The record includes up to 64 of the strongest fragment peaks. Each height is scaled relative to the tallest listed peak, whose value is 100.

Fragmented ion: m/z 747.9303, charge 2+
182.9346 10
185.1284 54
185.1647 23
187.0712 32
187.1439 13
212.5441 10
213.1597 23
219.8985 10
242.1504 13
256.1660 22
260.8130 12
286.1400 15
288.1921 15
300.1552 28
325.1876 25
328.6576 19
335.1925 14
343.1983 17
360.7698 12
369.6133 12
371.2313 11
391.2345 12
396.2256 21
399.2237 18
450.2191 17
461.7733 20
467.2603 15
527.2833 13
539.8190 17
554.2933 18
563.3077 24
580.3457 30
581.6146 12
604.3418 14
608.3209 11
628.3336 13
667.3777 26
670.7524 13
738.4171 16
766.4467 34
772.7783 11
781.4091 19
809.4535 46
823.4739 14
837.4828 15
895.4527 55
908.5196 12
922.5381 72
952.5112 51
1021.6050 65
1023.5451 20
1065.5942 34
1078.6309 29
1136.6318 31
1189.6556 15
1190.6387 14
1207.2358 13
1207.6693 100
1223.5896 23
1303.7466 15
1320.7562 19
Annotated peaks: 288.19 y3, 185.13 b2, 256.17 b3, 467.26 b5, 580.35 b6, 809.45 b8, 922.54 b9, 1021.61 b10, 1078.63 b11, 1207.67 b12, 1320.76 b13, 399.22 y4-18, 1189.66 b12-18, 1190.64 b12-17, 286.14 internal-VGE, 300.16 internal-GEL, 325.19 internal-PNL, 343.20 internal-LTQ, 396.23 internal-IAPN, 554.29 internal-PNLTQ, 667.38 internal-PNLTQL
First choice: AIAPNLTQLVGELVG (0.99)
PTMs: none
Molecular formula: C67H115N17O21
Matched intensity: 47%
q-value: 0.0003
Protein's organism: Saccharomyces cerevisiae
Specificity: one end was not made by the enzyme
Order taken from the database: A1-I2, P4-N5, T7-Q8, V14-G15

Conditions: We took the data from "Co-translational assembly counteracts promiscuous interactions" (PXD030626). Sample: Saccharomyces cerevisiae. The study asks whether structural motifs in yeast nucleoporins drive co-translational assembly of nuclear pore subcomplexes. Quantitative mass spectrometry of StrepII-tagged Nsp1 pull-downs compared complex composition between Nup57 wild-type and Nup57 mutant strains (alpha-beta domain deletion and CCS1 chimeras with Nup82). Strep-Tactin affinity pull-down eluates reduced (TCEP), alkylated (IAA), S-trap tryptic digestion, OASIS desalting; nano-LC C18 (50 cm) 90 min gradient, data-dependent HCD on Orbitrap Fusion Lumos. Conditions of this sample: material: affinity pull-down eluate. Cleaved with trypsin. Spectrometer: Orbitrap Fusion Lumos. These are deconvoluted peaks, so an ion of higher charge, the precursor included, can appear at its 1+ m/z.